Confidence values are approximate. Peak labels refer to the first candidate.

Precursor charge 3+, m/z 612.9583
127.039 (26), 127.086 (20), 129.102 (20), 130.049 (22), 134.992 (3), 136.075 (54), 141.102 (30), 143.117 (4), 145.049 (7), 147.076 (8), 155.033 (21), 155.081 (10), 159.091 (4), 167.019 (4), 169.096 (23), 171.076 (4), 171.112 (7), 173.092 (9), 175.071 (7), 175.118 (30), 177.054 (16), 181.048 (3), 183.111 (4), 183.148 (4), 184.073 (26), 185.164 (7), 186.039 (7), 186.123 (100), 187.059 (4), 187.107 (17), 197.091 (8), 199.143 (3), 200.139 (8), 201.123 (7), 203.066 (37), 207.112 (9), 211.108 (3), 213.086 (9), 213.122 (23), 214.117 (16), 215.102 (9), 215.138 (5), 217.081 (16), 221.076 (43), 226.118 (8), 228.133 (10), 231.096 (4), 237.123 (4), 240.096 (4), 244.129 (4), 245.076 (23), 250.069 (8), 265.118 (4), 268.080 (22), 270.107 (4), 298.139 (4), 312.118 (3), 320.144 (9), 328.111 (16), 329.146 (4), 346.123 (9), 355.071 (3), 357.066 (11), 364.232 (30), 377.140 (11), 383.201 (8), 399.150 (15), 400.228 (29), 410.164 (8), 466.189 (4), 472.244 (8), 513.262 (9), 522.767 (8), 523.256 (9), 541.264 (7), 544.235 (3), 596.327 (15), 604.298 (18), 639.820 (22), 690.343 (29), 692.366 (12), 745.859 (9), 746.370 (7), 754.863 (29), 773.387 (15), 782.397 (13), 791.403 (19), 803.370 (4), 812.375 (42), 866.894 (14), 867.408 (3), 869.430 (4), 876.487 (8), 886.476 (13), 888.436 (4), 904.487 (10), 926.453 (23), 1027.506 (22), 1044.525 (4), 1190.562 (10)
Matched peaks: 136.075 [immonium Y], 159.091 [immonium W], 175.118 [y1], 186.123 [a2], 197.091 [b2-NH3], 214.117 [b2], 312.118 [b3-NH3], 328.111 [DET-H2O internal], 329.146 [b3], 346.123 [DET internal], 383.201 [y3-NH3], 400.228 [y3], 472.244 [y8^2], 522.767 [y9^2], 596.327 [y5-NH3], 604.298 [y10^2], 639.820 [y11^2], 690.343 [y12^2], 745.859 [y13-H2O^2], 754.863 [y13^2], 782.397 [y6-NH3], 803.370 [y14-H2O^2], 812.375 [y14^2], 869.430 [y7-NH3], 926.453 [y8-NH3], 1027.506 [y9-NH3], 1044.525 [y9], 1190.562 [y10-NH3]
Putative peptide: NVDETAYTGSWGRPQR
ID confidence: 99%
PTMs: none | Elemental formula: C78H117N25O27 | Precursor mass error: -1.1 ppm | Measured neutral mass: 1835.853 Da

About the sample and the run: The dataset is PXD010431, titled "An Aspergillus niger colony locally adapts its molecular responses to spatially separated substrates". Sample source (organism): Aspergillus niger. The sample: extract: tryptic peptides. Proteins were cut into peptides with trypsin. Acquired on Q Exactive.